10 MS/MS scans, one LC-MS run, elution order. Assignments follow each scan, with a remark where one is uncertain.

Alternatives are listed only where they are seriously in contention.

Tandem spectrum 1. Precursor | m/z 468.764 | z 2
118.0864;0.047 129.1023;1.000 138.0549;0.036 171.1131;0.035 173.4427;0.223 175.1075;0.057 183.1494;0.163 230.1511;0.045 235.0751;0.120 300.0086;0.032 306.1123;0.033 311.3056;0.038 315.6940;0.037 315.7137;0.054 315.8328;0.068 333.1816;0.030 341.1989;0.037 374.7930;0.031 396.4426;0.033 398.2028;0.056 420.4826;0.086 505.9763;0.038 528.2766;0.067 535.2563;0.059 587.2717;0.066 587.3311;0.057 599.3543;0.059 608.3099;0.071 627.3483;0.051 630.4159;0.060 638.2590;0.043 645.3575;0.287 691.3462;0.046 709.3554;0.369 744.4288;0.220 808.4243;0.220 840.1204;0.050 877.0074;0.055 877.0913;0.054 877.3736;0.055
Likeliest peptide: KVTKSM(+15.99)AGV
Match confidence: 0.98
Other contenders: none
Theoretical neutral mass: 935.5110 Da
Intensity explained: 31%
From protein: Charged multivesicular body protein 1b (CHMP1B, Q7LBR1)
Protein's organism: Homo sapiens
Peak assignments:
118.0864;0.047(y1) 129.1023;1.000(?) 138.0549;0.036(?) 171.1131;0.035(?) 173.4427;0.223(?) 175.1075;0.057(y2) 183.1494;0.163(?) 230.1511;0.045(?) 235.0751;0.120(?) 300.0086;0.032(?) 306.1123;0.033(?) 311.3056;0.038(?) 315.6940;0.037(?) 315.7137;0.054(?) 315.8328;0.068(?) 333.1816;0.030(?) 341.1989;0.037(?) 374.7930;0.031(?) 396.4426;0.033(?) 398.2028;0.056(?) 420.4826;0.086(?) 505.9763;0.038(?) 528.2766;0.067(?) 535.2563;0.059(?) 587.2717;0.066(?) 587.3311;0.057(?) 599.3543;0.059(?) 608.3099;0.071(y6) 627.3483;0.051(?) 630.4159;0.060(?) 638.2590;0.043(?) 645.3575;0.287(y7-CH4SO) 691.3462;0.046(y7-H2O) 709.3554;0.369(y7) 744.4288;0.220(y8-CH4SO) 808.4243;0.220(y8) 840.1204;0.050(?) 877.0074;0.055(?) 877.0913;0.054(?) 877.3736;0.055(?)

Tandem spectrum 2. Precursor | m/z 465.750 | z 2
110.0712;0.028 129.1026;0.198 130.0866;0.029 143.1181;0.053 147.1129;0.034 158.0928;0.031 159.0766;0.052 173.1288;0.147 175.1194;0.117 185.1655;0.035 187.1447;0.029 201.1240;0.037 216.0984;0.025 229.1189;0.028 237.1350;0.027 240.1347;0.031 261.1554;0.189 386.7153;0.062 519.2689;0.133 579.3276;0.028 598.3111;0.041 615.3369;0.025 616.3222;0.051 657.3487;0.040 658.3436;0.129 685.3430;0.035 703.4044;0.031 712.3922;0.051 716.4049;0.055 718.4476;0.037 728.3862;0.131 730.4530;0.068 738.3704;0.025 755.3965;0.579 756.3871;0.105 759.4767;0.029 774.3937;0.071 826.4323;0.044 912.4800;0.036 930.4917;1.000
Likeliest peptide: PSRASWAR
Match confidence: 0.45
Other contenders: something else (prob. 0.55)
Peak assignments:
110.0712;0.028(?) 129.1026;0.198(?) 130.0866;0.029(?) 143.1181;0.053(?) 147.1129;0.034(?) 158.0928;0.031(y1-NH3) 159.0766;0.052(?) 173.1288;0.147(?) 175.1194;0.117(y1) 185.1655;0.035(?) 187.1447;0.029(?) 201.1240;0.037(?) 216.0984;0.025(?) 229.1189;0.028(?) 237.1350;0.027(?) 240.1347;0.031(?) 261.1554;0.189(?) 386.7153;0.062(?) 519.2689;0.133(y4) 579.3276;0.028(?) 598.3111;0.041(?) 615.3369;0.025(?) 616.3222;0.051(?) 657.3487;0.040(a6) 658.3436;0.129(?) 685.3430;0.035(b6) 703.4044;0.031(?) 712.3922;0.051(?) 716.4049;0.055(?) 718.4476;0.037(?) 728.3862;0.131(y6-H2O) 730.4530;0.068(?) 738.3704;0.025(b7-H2O) 755.3965;0.579(?) 756.3871;0.105(b7) 759.4767;0.029(?) 774.3937;0.071(?) 826.4323;0.044(?) 912.4800;0.036(?) 930.4917;1.000(parent)

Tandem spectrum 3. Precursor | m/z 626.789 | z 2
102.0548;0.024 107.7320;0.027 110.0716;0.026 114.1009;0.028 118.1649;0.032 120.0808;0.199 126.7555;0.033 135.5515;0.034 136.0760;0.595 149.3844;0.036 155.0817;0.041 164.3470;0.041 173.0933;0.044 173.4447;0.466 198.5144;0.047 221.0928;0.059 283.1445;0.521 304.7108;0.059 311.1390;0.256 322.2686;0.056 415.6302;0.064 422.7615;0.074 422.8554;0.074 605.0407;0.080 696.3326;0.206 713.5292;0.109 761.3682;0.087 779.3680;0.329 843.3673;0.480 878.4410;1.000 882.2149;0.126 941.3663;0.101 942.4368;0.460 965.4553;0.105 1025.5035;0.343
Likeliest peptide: YFVM(+15.99)TRQEY
Match confidence: 0.85
Other contenders: something else (prob. 0.15)
Theoretical neutral mass: 1251.5594 Da
Intensity explained: 70%
From protein: Calcium uniporter protein, mitochondrial (MCU, Q8NE86)
Protein's organism: Homo sapiens
Peak assignments:
102.0548;0.024(Imm-E) 107.7320;0.027(?) 110.0716;0.026(?) 114.1009;0.028(?) 118.1649;0.032(?) 120.0808;0.199(Imm-F) 126.7555;0.033(?) 135.5515;0.034(?) 136.0760;0.595(Imm-Y) 149.3844;0.036(?) 155.0817;0.041(?) 164.3470;0.041(?) 173.0933;0.044(?) 173.4447;0.466(?) 198.5144;0.047(?) 221.0928;0.059(?) 283.1445;0.521(a2) 304.7108;0.059(?) 311.1390;0.256(b2) 322.2686;0.056(?) 415.6302;0.064(?) 422.7615;0.074(?) 422.8554;0.074(?) 605.0407;0.080(?) 696.3326;0.206(y5) 713.5292;0.109(?) 761.3682;0.087(?) 779.3680;0.329(y6-CH4SO) 843.3673;0.480(y6) 878.4410;1.000(y7-CH4SO) 882.2149;0.126(?) 941.3663;0.101(?) 942.4368;0.460(b7) 965.4553;0.105(?) 1025.5035;0.343(y8-CH4SO)

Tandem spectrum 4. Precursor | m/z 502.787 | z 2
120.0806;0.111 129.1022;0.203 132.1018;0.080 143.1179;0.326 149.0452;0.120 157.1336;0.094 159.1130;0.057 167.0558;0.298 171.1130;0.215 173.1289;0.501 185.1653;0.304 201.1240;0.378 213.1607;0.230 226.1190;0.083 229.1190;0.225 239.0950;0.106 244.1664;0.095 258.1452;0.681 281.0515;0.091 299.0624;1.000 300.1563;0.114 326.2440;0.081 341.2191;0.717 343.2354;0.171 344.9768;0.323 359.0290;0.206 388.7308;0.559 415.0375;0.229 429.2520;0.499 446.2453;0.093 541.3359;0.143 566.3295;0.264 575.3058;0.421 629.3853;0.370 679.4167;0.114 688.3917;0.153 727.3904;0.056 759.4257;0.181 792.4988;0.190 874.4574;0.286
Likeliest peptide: DIFRRAGGL
Match confidence: 0.85
Other contenders: something else (prob. 0.15)
Theoretical neutral mass: 1003.5563 Da
Intensity explained: 22%
From protein: Voltage-dependent L-type calcium channel subunit alpha-1C (CACNA1C, Q13936)
Protein's organism: Homo sapiens
Peak assignments:
120.0806;0.111(Imm-F) 129.1022;0.203(?) 132.1018;0.080(y1) 143.1179;0.326(?) 149.0452;0.120(?) 157.1336;0.094(?) 159.1130;0.057(?) 167.0558;0.298(?) 171.1130;0.215(y2-H2O) 173.1289;0.501(?) 185.1653;0.304(?) 201.1240;0.378(a2) 213.1607;0.230(?) 226.1190;0.083(?) 229.1190;0.225(b2) 239.0950;0.106(?) 244.1664;0.095(?) 258.1452;0.681(?) 281.0515;0.091(?) 299.0624;1.000(?) 300.1563;0.114(?) 326.2440;0.081(?) 341.2191;0.717(?) 343.2354;0.171(?) 344.9768;0.323(?) 359.0290;0.206(?) 388.7308;0.559(y7++) 415.0375;0.229(?) 429.2520;0.499(?) 446.2453;0.093(?) 541.3359;0.143(?) 566.3295;0.264(?) 575.3058;0.421(?) 629.3853;0.370(y6) 679.4167;0.114(?) 688.3917;0.153(b5) 727.3904;0.056(?) 759.4257;0.181(b6) 792.4988;0.190(?) 874.4574;0.286(?)

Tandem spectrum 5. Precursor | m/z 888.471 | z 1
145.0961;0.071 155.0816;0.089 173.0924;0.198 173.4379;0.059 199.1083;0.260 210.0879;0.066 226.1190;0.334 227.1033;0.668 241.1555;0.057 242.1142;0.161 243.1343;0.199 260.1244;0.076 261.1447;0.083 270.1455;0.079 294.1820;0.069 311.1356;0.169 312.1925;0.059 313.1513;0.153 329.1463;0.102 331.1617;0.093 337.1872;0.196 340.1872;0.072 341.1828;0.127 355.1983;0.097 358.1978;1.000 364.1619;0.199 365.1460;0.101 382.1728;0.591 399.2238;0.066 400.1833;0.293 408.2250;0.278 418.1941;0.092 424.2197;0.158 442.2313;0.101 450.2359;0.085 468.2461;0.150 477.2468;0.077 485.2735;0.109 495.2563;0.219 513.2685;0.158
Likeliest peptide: ATASSIPEL
Match confidence: 0.95
Other contenders: none
Theoretical neutral mass: 887.4600 Da
Intensity explained: 37%
From protein: Bromodomain adjacent to zinc finger domain protein 2A (BAZ2A, Q9UIF9)
Protein's organism: Homo sapiens
Peak assignments:
145.0961;0.071(a2) 155.0816;0.089(?) 173.0924;0.198(b2) 173.4379;0.059(?) 199.1083;0.260(?) 210.0879;0.066(?) 226.1190;0.334(?) 227.1033;0.668(?) 241.1555;0.057(?) 242.1142;0.161(int. TAS-H2O) 243.1343;0.199(y2-H2O) 260.1244;0.076(int. TAS) 261.1447;0.083(y2) 270.1455;0.079(?) 294.1820;0.069(?) 311.1356;0.169(?) 312.1925;0.059(?) 313.1513;0.153(b4-H2O) 329.1463;0.102(?) 331.1617;0.093(b4) 337.1872;0.196(?) 340.1872;0.072(y3-H2O) 341.1828;0.127(?) 355.1983;0.097(?) 358.1978;1.000(y3) 364.1619;0.199(?) 365.1460;0.101(?) 382.1728;0.591(?) 399.2238;0.066(?) 400.1833;0.293(b5-H2O) 408.2250;0.278(?) 418.1941;0.092(b5) 424.2197;0.158(?) 442.2313;0.101(?) 450.2359;0.085(?) 468.2461;0.150(?) 477.2468;0.077(?) 485.2735;0.109(?) 495.2563;0.219(?) 513.2685;0.158(b6-H2O)

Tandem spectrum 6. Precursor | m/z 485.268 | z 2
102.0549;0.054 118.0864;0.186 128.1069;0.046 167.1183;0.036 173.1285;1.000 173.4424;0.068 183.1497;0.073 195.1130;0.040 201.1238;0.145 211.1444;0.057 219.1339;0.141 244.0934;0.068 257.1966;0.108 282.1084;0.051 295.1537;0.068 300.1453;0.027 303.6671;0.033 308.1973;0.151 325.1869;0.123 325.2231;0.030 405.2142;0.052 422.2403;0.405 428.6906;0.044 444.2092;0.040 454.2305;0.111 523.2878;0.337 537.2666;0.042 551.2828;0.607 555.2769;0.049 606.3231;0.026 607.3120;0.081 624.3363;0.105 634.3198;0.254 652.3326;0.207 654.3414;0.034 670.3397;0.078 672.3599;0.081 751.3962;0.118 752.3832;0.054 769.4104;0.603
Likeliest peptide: TVVGEPAPTV
Match confidence: 0.75
Other contenders: SIPPLNETV (prob. 0.15)
More than one sequence is compatible with the scan.
Peak assignments (top candidate):
102.0549;0.054(Imm-E) 118.0864;0.186(y1) 128.1069;0.046(?) 167.1183;0.036(?) 173.1285;1.000(a2) 173.4424;0.068(?) 183.1497;0.073(?) 195.1130;0.040(?) 201.1238;0.145(b2) 211.1444;0.057(?) 219.1339;0.141(y2) 244.0934;0.068(?) 257.1966;0.108(?) 282.1084;0.051(?) 295.1537;0.068(?) 300.1453;0.027(?) 303.6671;0.033(?) 308.1973;0.151(?) 325.1869;0.123(?) 325.2231;0.030(?) 405.2142;0.052(?) 422.2403;0.405(?) 428.6906;0.044(?) 444.2092;0.040(?) 454.2305;0.111(?) 523.2878;0.337(?) 537.2666;0.042(?) 551.2828;0.607(?) 555.2769;0.049(?) 606.3231;0.026(?) 607.3120;0.081(?) 624.3363;0.105(?) 634.3198;0.254(?) 652.3326;0.207(y7-H2O) 654.3414;0.034(b7) 670.3397;0.078(y7) 672.3599;0.081(?) 751.3962;0.118(b8) 752.3832;0.054(?) 769.4104;0.603(y8)

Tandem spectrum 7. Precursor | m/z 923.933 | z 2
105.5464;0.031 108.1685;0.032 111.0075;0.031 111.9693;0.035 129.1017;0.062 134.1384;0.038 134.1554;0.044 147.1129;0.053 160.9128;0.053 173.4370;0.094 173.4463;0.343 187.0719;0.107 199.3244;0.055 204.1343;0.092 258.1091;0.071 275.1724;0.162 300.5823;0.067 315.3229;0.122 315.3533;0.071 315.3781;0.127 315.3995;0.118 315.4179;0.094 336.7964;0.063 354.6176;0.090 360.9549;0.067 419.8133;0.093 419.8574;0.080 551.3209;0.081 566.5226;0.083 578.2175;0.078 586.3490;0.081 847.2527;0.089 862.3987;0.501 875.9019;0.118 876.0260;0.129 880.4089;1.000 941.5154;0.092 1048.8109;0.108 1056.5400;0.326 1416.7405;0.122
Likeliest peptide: GEADAM(+15.99)SLDGGYLYIAGK
Match confidence: 0.90
Other contenders: none
Theoretical neutral mass: 1845.8455 Da
Intensity explained: 20%
From protein: Serotransferrin (TF, Q29443)
Protein's organism: Bos taurus
Peak assignments:
105.5464;0.031(?) 108.1685;0.032(?) 111.0075;0.031(?) 111.9693;0.035(?) 129.1017;0.062(y1-H2O) 134.1384;0.038(?) 134.1554;0.044(?) 147.1129;0.053(y1) 160.9128;0.053(?) 173.4370;0.094(?) 173.4463;0.343(?) 187.0719;0.107(b2) 199.3244;0.055(?) 204.1343;0.092(y2) 258.1091;0.071(b3) 275.1724;0.162(y3) 300.5823;0.067(?) 315.3229;0.122(?) 315.3533;0.071(?) 315.3781;0.127(?) 315.3995;0.118(?) 315.4179;0.094(?) 336.7964;0.063(?) 354.6176;0.090(?) 360.9549;0.067(?) 419.8133;0.093(?) 419.8574;0.080(?) 551.3209;0.081(y5) 566.5226;0.083(?) 578.2175;0.078(?) 586.3490;0.081(?) 847.2527;0.089(?) 862.3987;0.501(?) 875.9019;0.118(?) 876.0260;0.129(?) 880.4089;1.000(?) 941.5154;0.092(y9) 1048.8109;0.108(?) 1056.5400;0.326(y10) 1416.7405;0.122(?)

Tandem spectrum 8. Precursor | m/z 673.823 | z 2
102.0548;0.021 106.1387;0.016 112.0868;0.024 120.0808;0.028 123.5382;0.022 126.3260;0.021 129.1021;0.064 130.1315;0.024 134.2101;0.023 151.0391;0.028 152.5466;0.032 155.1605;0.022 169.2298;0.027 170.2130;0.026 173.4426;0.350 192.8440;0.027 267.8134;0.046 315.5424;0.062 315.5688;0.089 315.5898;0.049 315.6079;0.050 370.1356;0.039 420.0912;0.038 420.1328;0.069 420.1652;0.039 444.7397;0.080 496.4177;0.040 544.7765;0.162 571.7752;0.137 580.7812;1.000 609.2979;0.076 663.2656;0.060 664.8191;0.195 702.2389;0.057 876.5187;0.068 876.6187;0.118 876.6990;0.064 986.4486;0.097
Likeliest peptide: none found

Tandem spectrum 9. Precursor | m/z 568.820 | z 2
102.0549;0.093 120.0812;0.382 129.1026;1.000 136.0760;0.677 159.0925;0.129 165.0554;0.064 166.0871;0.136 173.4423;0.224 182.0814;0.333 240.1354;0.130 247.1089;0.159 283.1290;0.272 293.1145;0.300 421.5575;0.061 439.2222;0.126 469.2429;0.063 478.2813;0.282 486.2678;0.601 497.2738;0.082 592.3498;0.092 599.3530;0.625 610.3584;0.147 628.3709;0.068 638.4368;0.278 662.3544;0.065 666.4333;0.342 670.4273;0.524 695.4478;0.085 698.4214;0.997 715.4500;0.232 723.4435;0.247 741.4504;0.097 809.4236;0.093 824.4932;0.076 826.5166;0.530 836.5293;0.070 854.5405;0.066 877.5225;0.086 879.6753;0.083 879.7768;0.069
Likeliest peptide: not identified

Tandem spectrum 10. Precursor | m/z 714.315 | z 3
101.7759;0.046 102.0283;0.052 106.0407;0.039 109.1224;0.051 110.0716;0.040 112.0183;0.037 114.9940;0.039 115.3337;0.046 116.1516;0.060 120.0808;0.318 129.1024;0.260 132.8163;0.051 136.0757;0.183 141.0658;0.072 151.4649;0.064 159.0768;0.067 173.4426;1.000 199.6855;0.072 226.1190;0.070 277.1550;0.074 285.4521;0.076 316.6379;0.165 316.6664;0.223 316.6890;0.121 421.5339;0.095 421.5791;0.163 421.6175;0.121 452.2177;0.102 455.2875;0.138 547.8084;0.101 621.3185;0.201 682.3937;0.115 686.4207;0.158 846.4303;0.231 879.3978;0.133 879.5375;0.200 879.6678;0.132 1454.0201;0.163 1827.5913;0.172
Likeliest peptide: none found

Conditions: Taxonomy: Homo sapiens. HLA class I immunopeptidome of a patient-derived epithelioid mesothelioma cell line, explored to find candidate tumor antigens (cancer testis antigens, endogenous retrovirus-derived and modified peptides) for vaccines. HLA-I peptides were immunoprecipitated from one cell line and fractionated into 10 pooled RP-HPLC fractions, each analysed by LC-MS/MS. Note that the peptides were measured with no protease digestion. The measurements were made on Orbitrap Fusion.